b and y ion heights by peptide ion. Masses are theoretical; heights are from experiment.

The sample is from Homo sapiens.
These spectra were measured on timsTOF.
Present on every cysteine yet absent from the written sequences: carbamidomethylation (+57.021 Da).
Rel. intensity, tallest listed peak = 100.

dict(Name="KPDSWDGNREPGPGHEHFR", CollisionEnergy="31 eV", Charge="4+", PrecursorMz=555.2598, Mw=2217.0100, mz_values=[459.246, 517.252, 588.289, 718.831, 729.320, 745.356, 747.342, 782.369, 802.869, 880.393, 895.909, 936.443, 939.425, 996.938, 1033.496], intensity_values=[38, 64, 50, 51, 47, 100, 58, 45, 65, 48, 27, 12, 37, 54, 15], annotation=["y_3", "y_9++", "y_4", "b_13++", "b_6", "y_13++", "b_14++", "y_6", "y_14++", "b_16++", "y_15++", "y_8", "y_16++", "y_17++", "y_9"])

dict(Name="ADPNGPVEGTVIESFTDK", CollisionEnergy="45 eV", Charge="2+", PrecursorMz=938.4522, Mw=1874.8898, mz_values=[455.188, 510.256, 552.241, 597.288, 726.330, 780.352, 837.374, 839.415, 938.421, 938.483, 1096.552, 1225.595, 1324.663], intensity_values=[66, 25, 52, 44, 51, 100, 53, 33, 90, 76, 48, 37, 45], annotation=["b_5", "y_4", "b_6", "y_5", "y_6", "b_8", "b_9", "y_7", "b_10", "y_8", "y_10", "y_11", "y_12"])

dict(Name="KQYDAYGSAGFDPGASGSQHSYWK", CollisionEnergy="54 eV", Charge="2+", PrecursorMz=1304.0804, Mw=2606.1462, mz_values=[606.288, 720.346, 935.437, 1150.528, 1207.549, 1304.602], intensity_values=[56, 68, 86, 87, 75, 100], annotation=["b_5", "y_5", "y_7", "y_10", "y_11", "y_12"])

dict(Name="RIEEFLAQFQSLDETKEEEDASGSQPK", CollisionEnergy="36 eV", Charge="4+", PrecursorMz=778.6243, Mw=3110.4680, mz_values=[372.224, 430.237, 459.256, 494.267, 516.278, 528.278, 603.310, 674.347, 675.346, 788.430, 789.374, 789.402, 825.360, 859.467, 881.903, 904.447, 918.416, 925.419, 968.494, 987.526, 989.448, 1047.459, 1062.982, 1127.011, 1134.594, 1162.530, 1176.501, 1262.653], intensity_values=[36, 40, 52, 67, 59, 36, 55, 31, 75, 66, 32, 13, 100, 67, 40, 18, 55, 14, 45, 38, 59, 33, 72, 49, 14, 18, 30, 23], annotation=["y_3", "b_7++", "y_4", "b_8++", "y_5", "b_4", "y_6", "y_7", "b_5", "b_6", "y_8", "b_13++", "y_15++", "b_7", "y_16++", "b_15++", "y_9", "y_17++", "b_16++", "b_8", "y_18++", "y_10", "y_19++", "y_20++", "b_9", "y_21++", "y_11", "b_10"])

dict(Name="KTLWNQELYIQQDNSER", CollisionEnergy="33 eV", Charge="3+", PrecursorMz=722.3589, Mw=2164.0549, mz_values=[391.194, 438.694, 450.732, 505.237, 529.313, 588.806, 620.263, 643.356, 709.377, 748.322, 771.415, 876.381, 900.457, 989.465, 1013.541, 1152.528, 1176.605, 1289.689], intensity_values=[12, 32, 6, 17, 14, 25, 28, 20, 39, 100, 18, 37, 24, 21, 26, 12, 30, 25], annotation=["y_3", "y_7++", "b_7++", "y_4", "b_4", "b_9++", "y_5", "b_5", "b_11++", "y_6", "b_6", "y_7", "b_7", "y_8", "b_8", "y_9", "b_9", "b_10"])

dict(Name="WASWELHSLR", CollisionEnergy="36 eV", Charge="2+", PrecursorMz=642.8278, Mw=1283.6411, mz_values=[258.124, 345.156, 375.235, 512.294, 625.378, 660.278, 754.421, 940.500, 1027.532, 1098.569], intensity_values=[51, 65, 96, 87, 56, 37, 100, 99, 89, 41], annotation=["b_2", "b_3", "y_3", "y_4", "y_5", "b_5", "y_6", "y_7", "y_8", "y_9"])

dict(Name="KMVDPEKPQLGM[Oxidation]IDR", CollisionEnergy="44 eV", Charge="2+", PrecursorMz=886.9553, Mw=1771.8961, mz_values=[359.211, 474.238, 828.428, 925.481, 945.482, 1299.673], intensity_values=[65, 66, 66, 32, 100, 71], annotation=["b_3", "b_4", "b_7", "b_8", "y_8", "y_11"])

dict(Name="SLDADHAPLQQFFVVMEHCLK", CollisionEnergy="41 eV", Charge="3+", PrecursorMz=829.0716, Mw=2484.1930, mz_values=[316.150, 387.187, 404.185, 409.188, 420.228, 460.727, 508.257, 524.757, 557.286, 588.786, 639.273, 662.320, 686.329, 710.310, 719.354, 735.854, 807.363, 817.370, 834.923, 888.452, 916.438, 920.447, 923.971, 992.500, 1015.506, 1048.506, 1085.532, 1113.509, 1143.046, 1162.575, 1176.564, 1309.643, 1323.633, 1470.701, 1569.770], intensity_values=[21, 19, 40, 82, 38, 36, 35, 28, 100, 92, 22, 45, 43, 39, 22, 38, 54, 47, 50, 32, 53, 77, 27, 26, 27, 30, 30, 35, 24, 24, 25, 9, 18, 8, 18], annotation=["b_3", "b_4", "b_8++", "y_6++", "y_3", "b_9++", "y_8++", "b_10++", "y_4", "b_11++", "b_6", "b_12++", "y_5", "b_7", "y_11++", "b_13++", "b_8", "y_6", "b_15++", "y_14++", "y_7", "b_9", "y_15++", "y_16++", "y_8", "b_10", "y_18++", "b_19++", "y_19++", "y_9", "b_11", "y_10", "b_12", "b_13", "b_14"])

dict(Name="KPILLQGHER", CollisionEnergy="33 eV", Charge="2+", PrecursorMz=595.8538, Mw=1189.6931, mz_values=[339.239, 441.220, 452.323, 498.242, 565.407, 626.300, 693.466, 739.385, 852.469, 965.553, 1016.589, 1062.605], intensity_values=[43, 28, 42, 90, 31, 80, 23, 95, 100, 62, 18, 71], annotation=["b_3", "y_3", "b_4", "y_4", "b_5", "y_5", "b_6", "y_6", "y_7", "y_8", "b_9", "y_9"])

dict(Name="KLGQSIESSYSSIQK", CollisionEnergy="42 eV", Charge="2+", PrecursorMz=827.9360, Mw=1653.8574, mz_values=[242.186, 299.208, 514.298, 756.425, 843.457, 1028.490, 1508.759], intensity_values=[73, 64, 17, 35, 100, 14, 19], annotation=["b_2", "b_3", "b_5", "b_7", "b_8", "y_9", "b_14"])